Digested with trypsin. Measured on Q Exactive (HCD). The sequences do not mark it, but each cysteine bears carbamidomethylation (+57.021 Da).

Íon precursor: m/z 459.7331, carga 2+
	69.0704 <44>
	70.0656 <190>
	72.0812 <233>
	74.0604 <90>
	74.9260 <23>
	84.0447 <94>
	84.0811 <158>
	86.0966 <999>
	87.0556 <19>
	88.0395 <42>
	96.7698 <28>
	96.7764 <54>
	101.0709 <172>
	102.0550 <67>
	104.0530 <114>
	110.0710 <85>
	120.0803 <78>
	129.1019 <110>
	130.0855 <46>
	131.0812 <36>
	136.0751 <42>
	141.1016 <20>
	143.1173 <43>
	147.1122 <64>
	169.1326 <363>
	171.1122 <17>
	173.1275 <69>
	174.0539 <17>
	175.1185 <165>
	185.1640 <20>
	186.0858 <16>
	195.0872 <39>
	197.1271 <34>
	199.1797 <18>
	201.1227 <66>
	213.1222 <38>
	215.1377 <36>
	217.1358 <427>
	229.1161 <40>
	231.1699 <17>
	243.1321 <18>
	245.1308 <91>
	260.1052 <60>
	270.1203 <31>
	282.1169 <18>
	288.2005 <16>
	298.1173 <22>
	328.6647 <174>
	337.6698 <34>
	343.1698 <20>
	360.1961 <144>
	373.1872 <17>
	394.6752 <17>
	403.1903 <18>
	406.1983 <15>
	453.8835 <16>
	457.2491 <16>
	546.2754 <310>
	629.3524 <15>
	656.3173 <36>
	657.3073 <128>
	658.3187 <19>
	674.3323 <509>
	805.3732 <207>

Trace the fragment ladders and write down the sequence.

Neutral mass 917.452 Da (precursor m/z 459.7331, 2+).

y ladder from the C-terminus, baseline water + proton = 19.018:
y1 175.1185: +156.1007 = R
y3 360.1961: +185.0776 = a gap, perhaps A + N, or G + Q
y4 546.2754: +186.0793 = W
y5 674.3323: +128.0569 = Q
y6 805.3732: +131.0409 = M
Interval from the last y ion to the full peptide (MH+): 113.09 = L/I

We read the b series from the N-terminus, starting from a proton (1.007):
b2 245.1308: +244.1235 = a gap, perhaps F + P, or L/I + M
b3 373.1872: +128.0564 = Q

From these steps alone: LMQW<gap 185.0776>R. Each L may be isoleucine.

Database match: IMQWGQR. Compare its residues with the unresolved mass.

GQ accounts for the 185.0776 gap (calc. 185.080).
Calculated mass 917.454 Da; observed 917.452 Da.

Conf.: 90%
Peak identities: y1 = 175.1185, y3 = 360.1961, y4 = 546.2754, y5 = 674.3323, y5++ = 337.6698, y6 = 805.3732, y6++ = 403.1903, b2 = 245.1308, b3 = 373.1872, y3-NH3 = 343.1698, y5-NH3 = 657.3073, y6-NH3++ = 394.6752, a2 = 217.1358, internal GQ = 186.0858, internal MQ = 260.1052, imm(Q-NH3) = 84.0447, imm(L/I) = 86.0966, imm(Q) = 101.0709, imm(M) = 104.0530